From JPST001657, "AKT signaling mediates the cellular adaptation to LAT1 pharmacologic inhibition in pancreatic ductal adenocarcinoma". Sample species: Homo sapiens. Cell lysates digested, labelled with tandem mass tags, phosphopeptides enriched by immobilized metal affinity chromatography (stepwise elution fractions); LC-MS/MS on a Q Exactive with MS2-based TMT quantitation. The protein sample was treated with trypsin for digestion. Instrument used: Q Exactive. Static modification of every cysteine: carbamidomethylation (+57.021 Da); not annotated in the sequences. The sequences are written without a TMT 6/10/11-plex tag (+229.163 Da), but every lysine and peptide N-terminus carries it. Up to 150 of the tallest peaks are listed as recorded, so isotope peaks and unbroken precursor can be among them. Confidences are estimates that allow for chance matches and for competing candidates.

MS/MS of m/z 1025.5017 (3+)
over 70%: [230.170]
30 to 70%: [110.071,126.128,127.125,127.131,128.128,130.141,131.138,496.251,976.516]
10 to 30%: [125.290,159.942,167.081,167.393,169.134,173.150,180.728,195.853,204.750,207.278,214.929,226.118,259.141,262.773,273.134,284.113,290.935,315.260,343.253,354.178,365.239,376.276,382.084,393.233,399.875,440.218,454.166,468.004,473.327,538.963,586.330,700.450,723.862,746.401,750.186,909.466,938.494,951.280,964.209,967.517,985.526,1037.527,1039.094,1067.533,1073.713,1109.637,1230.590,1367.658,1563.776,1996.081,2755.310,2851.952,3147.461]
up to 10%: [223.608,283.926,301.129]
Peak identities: 230.170 -> intact tag | 127.125 -> reporter | 127.131 -> reporter | 126.128 -> reporter | 496.251 -> y4 | 130.141 -> reporter | 131.138 -> reporter | 110.071 -> imm(H) | 128.128 -> reporter | 1067.533 -> y9 | 393.233 -> b1 | 909.466 -> b5 | 1367.658 -> y11 | 746.401 -> b4 | 1563.776 -> y13 | 938.494 -> y8 | 1037.527 -> b6 | 354.178 -> int(PQQ) | 1230.590 -> y10 | 365.239 -> a1 | 259.141 -> y2-NH3
Best hit: YPQQYQPS(+79.97)PLPVHYELLTDGYTR (prob. 90%)
Monoisotopic mass: 3073.4789 Da
Precursor error: +1.4 ppm
Explained intensity: 53%
Bond coverage: 10 of 22
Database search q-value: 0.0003
Observed mass: 3073.483 Da
Order not shown by the fragments: P2-Q4, P7-L10, P11-V12, L16-D19, G20-R23